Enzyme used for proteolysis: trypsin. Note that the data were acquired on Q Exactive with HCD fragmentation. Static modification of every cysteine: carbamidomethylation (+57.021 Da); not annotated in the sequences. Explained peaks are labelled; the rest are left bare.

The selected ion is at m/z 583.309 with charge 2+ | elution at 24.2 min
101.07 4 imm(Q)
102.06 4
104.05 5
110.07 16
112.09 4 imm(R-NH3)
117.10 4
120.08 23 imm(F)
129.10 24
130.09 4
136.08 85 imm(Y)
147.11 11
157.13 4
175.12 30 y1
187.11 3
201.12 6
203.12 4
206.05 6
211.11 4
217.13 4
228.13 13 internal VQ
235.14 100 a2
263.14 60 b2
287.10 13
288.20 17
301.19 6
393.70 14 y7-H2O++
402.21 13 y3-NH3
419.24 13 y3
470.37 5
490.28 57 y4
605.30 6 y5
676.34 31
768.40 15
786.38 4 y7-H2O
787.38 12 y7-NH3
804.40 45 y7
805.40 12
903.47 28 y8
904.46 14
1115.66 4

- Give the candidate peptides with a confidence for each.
  VYVQADAPFR (90%)

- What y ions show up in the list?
  y1, y3, y4, y5, y7 and y8.

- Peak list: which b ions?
  b2.

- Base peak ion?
  The annotation at m/z 235.14 is a2, which stands for the first 2 residues (VY), charge 1+, minus CO.